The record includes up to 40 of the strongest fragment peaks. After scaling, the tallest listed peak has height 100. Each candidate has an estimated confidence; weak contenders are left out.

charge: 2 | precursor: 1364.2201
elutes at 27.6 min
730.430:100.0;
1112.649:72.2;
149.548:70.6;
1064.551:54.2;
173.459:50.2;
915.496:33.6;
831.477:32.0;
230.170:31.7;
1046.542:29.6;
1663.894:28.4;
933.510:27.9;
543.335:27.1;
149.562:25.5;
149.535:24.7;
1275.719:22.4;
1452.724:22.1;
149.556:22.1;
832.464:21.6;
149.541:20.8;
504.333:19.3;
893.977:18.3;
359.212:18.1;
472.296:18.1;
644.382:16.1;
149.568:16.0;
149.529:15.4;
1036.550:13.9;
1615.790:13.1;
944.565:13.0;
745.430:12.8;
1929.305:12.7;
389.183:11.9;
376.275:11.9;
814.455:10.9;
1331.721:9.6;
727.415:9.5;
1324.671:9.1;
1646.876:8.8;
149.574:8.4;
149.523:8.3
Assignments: y1 +K[TMT6plex] (376.275); y2 +Q (504.333); y4 +PE (730.430); y5 +T (831.477); y6 +L (944.565); y8 +PA (1112.649); y9 +Y (1275.719); y12 +PYQ (1663.894); b1 +[TMT6plex]-E (359.212); b2 +L (472.296); b3 +A (543.335); b4 +T (644.382); b5 +T (745.430); b6 +S (832.464); b7 +T (933.510); b8 +M (1064.551); b10 +PY (1324.671); b11 +Q (1452.724); b12 +Y (1615.790); y12-NH3 (1646.876); b5-H2O (727.415); b6-H2O (814.455); b7-H2O (915.496); b8-H2O (1046.542); a8 (1036.550); int PYQ (389.183); intact tag (230.170)
Leading candidate: [TMT6plex]-ELATTSTMPYQYPALTPEQK[TMT6plex] (0.99)
Elemental formula: C117[13C]8H197N25[15N]2O38S
Bond coverage: 16 of 19
Organism: Homo sapiens
Stretches of unproven order: P9-Y10, P13-A14, P17-E18

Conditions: The sample under study is from Homo sapiens. Cleaved with trypsin. Spectra from Orbitrap Fusion, fragmentation method HCD.